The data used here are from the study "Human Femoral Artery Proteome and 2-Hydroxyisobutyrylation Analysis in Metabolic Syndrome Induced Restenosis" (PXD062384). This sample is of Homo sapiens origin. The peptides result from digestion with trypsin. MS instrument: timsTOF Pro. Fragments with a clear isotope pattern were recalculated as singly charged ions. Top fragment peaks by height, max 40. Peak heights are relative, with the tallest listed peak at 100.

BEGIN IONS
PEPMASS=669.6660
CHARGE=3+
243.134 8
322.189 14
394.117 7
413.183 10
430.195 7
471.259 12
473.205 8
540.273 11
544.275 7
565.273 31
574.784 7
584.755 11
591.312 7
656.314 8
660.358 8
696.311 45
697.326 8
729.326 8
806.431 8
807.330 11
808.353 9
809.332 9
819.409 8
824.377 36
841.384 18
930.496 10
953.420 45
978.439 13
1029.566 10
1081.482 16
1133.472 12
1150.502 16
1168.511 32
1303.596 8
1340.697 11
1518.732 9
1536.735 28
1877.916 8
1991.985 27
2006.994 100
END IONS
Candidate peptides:
1) KNLDSTTVAVHGEEIYCK - 90%
Mods: none; Formula: C86H139N23O30S; Precursor error: -0.9 ppm; Intensity explained: 34%; Bonds covered: 6 of 17; Source protein: Cysteine and glycine-rich protein 1 (CSRP1, P21291); Measured neutral mass: 2005.976 Da; Residues whose order the peaks leave open: K1-D4, S5-V8, G12-I15, Y16-K18
Matched peaks: 413.183 is y3; 471.259 is b4; 540.273 is b5-H2O; 574.784 is y10++; 841.384 is y7; 930.496 is b9; 978.439 is y8; 1029.566 is b10; 1518.732 is y14-H2O; 1536.735 is y14; 2006.994 is precursor